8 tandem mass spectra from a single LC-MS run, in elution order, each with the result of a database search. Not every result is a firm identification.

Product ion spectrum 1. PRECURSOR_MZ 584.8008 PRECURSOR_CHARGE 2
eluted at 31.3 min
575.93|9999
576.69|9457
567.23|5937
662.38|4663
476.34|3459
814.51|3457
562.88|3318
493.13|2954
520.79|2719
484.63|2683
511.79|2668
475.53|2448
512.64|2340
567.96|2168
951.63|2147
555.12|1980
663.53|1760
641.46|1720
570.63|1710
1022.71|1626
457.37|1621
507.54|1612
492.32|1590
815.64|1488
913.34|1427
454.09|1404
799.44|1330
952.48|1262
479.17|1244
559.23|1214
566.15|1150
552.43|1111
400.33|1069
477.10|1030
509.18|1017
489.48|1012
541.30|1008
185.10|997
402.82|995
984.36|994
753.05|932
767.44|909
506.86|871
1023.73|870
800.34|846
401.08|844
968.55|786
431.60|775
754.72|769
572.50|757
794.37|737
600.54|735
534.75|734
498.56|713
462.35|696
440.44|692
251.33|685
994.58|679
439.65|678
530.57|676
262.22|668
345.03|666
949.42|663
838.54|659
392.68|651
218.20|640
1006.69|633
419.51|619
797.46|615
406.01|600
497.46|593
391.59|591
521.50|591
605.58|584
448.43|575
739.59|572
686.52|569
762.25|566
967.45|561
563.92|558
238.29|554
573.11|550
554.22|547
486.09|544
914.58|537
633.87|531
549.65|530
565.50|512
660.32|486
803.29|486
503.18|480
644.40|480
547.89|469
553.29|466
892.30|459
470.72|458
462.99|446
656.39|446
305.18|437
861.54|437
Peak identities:
218.20: y2 +AK
492.32: y4 +C(cam)N
662.38: y6 +GL
799.44: y7 +H
400.33: y7++
913.34: y8 +N
457.37: y8++
984.36: y9 +A
493.13: y9++
185.10: b2 +AL
507.54: b5 +ANH
951.63: b9
476.34: b9++
1022.71: b10 +A
238.29: b3-H2O
489.48: b5-H2O
575.93: parent-H2O++
663.53: y6 isotope
800.34: y7 isotope
952.48: b9 isotope
1023.73: b10 isotope
Candidates:
  ALANHGLC(cam)NAK (99%)
Theoretical neutral mass: 1167.5819 Da
Source protein: Uncharacterized protein (HB770_02110, A0A7G6RHE8)
Protein positions: 105-115
Residues the ladder does not order: A1-L2, G6-L7, C8-N9

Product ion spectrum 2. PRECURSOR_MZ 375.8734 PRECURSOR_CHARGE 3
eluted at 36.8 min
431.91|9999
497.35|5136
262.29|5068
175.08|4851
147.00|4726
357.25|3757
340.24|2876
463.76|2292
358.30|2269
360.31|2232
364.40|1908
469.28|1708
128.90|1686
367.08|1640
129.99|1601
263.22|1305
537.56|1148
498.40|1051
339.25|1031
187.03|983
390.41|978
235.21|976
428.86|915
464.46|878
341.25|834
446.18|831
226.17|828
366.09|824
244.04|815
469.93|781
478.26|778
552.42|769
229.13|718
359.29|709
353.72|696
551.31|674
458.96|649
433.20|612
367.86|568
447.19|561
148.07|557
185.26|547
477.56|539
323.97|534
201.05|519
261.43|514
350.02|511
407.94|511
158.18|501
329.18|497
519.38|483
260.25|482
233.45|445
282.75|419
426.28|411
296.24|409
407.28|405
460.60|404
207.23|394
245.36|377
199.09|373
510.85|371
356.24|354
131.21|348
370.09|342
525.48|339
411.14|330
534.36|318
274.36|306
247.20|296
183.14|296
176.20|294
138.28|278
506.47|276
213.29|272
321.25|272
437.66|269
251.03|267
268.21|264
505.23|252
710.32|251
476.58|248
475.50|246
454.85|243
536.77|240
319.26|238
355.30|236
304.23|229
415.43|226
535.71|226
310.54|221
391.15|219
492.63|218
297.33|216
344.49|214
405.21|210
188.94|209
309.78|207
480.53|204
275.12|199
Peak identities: nothing assigned
Candidates: unknown

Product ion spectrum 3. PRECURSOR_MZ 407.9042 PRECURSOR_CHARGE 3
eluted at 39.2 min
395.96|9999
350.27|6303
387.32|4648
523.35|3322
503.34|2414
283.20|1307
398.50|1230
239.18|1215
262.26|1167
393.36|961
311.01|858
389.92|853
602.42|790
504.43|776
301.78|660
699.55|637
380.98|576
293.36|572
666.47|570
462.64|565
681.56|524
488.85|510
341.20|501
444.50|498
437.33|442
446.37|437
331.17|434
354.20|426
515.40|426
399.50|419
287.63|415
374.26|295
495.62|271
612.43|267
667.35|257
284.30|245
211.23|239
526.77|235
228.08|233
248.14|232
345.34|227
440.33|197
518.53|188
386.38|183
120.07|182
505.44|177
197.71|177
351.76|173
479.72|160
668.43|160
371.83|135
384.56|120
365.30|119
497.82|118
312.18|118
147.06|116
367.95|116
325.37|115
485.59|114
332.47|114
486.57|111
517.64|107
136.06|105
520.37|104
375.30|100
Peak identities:
331.17: y3 +PSK
444.50: y4 +L
515.40: y5 +A
699.55: y7 +PS
350.27: y7++
228.08: b2 +AR
523.35: b5 +PPT
262.26: b5++
311.01: b6++ +P
389.92: b8++ +SA
446.37: b9++ +L
211.23: b2-NH3
Candidates:
  ARPPTPSALPSK (95%)
Theoretical neutral mass: 1220.6877 Da
Source protein: ATP synthase subunit delta', mitochondrial (PHAVU_010G042900g, V7ALI7)
Protein positions: 55-66
Residues the ladder does not order: A1-R2, P3-T5, P10-K12

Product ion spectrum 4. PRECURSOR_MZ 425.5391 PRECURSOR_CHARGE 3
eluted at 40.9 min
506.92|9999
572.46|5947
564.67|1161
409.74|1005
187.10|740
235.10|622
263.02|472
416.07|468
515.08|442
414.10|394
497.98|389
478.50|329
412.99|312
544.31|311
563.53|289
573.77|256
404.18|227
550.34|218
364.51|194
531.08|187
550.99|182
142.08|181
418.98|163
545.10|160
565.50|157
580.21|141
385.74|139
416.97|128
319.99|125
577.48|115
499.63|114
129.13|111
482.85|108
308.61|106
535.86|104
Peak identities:
478.50: y8++
506.92: y9++ +G
572.46: y10++ +M
263.02: b2 +MM
564.67: b10++
235.10: a2
Candidates:
  MMGPMRGHMVK (95%)
Theoretical neutral mass: 1273.5916 Da
Source protein: EF-hand domain-containing protein (HB770_26120, A0A7G6RMR3)
Protein positions: 92-102
Residues the ladder does not order: P4-V10

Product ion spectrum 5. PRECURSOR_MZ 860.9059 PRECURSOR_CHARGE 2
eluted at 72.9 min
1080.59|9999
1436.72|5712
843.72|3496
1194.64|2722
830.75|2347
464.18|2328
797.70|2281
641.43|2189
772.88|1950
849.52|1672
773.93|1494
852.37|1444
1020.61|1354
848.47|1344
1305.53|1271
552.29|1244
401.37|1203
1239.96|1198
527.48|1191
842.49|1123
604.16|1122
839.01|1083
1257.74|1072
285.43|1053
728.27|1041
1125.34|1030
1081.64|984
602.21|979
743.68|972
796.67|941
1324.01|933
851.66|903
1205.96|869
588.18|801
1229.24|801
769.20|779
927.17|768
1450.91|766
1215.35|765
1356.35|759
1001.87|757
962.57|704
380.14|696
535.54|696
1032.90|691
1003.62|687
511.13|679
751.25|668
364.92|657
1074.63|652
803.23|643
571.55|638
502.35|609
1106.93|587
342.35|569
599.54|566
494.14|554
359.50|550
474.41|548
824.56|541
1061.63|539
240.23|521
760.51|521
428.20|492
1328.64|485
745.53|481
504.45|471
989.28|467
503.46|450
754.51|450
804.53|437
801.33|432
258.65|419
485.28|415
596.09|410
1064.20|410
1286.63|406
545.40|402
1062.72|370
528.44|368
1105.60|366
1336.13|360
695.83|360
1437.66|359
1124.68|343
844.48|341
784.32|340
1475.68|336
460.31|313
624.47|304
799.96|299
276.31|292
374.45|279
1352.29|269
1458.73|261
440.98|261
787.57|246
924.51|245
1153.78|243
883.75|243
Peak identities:
797.70: y7
1080.59: y10 +PGE
1194.64: y11 +N
1436.72: y13 +LE
285.43: b2 +HF
527.48: b4 +LE
641.43: b5 +N
924.51: b8 +PGE
1257.74: b11 +FAD
1328.64: b12 +A
1475.68: b13 +F
624.47: b5-NH3
1124.68: b10-H2O
1458.73: b13-NH3
464.18: y4 or y8++
528.44: b4 isotope
1081.64: y10 isotope
1437.66: y13 isotope
Candidates:
  HFLENPGEFADAFAR (90%)
Theoretical neutral mass: 1719.8005 Da
Source protein: Catalase-peroxidase (katG, A0A2Z4YQD1)
Protein positions: 384-398
Residues the ladder does not order: H1-F2, L3-E4, P6-E8, F9-D11, A14-R15

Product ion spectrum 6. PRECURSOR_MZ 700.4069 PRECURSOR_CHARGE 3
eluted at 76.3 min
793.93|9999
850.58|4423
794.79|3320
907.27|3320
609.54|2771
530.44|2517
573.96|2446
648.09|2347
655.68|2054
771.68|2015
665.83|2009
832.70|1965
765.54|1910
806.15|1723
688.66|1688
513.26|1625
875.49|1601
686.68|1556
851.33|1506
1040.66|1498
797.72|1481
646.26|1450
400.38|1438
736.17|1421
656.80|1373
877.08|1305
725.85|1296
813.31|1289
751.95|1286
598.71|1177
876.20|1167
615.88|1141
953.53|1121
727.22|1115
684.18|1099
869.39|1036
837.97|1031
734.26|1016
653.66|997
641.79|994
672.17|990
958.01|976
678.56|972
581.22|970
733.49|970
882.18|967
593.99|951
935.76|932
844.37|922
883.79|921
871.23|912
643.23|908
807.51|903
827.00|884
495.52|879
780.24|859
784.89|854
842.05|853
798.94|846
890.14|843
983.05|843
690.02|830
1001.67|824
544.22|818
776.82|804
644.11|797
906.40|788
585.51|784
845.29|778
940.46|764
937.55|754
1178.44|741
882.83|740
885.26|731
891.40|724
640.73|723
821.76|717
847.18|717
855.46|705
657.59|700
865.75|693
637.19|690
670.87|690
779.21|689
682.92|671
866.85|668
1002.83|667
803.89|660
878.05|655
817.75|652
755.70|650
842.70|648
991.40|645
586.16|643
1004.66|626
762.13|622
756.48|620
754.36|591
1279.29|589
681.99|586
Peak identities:
573.96: y10++
609.54: y11++ +A
765.54: y14++ +QAI
793.93: y15++ +G
850.58: y16++ +I
907.27: y17++ +L
400.38: b4
513.26: b5 +I
953.53: b10
1040.66: b11 +S
Candidates:
  SAQLIGQAIASNPAFITLRK (90%)
Theoretical neutral mass: 2098.1899 Da
Source protein: Prohibitin (PHAVU_011G018300g, V7AE22)
Protein positions: 230-249
Residues the ladder does not order: S1-Q3, Q7-I9, N12-K20

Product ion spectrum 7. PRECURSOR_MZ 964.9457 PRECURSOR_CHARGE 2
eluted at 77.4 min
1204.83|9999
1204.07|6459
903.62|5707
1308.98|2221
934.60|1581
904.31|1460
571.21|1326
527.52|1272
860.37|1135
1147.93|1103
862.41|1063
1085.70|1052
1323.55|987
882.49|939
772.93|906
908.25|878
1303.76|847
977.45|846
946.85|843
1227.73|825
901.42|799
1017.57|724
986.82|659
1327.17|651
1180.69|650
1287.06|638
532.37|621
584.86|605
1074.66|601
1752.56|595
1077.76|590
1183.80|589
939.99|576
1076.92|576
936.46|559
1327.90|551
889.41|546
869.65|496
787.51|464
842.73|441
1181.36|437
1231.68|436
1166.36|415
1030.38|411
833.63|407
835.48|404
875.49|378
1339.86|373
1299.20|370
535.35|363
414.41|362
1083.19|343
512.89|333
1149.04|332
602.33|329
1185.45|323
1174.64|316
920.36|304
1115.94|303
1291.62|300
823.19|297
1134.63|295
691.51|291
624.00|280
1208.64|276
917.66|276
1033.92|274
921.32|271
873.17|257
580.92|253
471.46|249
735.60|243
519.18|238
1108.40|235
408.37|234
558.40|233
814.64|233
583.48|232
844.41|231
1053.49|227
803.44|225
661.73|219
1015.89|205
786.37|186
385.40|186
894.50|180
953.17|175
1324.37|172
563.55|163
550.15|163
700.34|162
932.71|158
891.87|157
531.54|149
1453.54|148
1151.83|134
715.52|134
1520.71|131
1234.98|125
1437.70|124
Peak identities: nothing assigned
Candidates: unidentified

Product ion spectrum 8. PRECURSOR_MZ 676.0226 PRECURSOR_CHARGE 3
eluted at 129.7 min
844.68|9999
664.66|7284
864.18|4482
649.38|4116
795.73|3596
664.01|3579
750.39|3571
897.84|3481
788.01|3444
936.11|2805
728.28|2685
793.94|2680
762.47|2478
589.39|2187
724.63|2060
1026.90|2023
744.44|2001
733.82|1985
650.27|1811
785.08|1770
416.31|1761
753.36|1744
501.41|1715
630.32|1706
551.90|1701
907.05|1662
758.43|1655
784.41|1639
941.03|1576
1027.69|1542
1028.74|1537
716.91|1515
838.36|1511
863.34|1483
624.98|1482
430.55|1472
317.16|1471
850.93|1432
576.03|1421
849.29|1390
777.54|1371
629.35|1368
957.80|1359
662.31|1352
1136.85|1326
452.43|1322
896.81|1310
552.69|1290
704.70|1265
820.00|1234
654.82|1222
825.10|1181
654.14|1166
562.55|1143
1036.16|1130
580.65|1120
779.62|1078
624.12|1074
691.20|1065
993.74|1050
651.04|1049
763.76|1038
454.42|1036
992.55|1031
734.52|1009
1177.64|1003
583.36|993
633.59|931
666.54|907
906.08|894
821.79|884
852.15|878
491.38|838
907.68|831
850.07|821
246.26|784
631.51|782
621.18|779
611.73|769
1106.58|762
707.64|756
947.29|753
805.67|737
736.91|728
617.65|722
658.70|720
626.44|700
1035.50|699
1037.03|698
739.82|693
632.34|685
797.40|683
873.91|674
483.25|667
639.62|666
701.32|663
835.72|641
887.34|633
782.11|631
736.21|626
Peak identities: nothing assigned
Candidates: not identified

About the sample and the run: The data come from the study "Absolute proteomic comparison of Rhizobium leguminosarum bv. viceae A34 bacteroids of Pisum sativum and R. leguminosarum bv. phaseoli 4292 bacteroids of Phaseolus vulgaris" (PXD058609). Bacteroid proteomes of near isogenic Rhizobium leguminosarum strains were compared between pea nodules (bv. viciae A34) and common bean nodules (bv. phaseoli 4292). Absolute protein abundance was measured with a Hi3 spike-in standard, using three biological replicates each run three times. The peptides result from digestion with trypsin. The spectra come from LTQ Orbitrap, and fragmentation was by CID. MS2 resolution: low (0.5 m/z tolerance).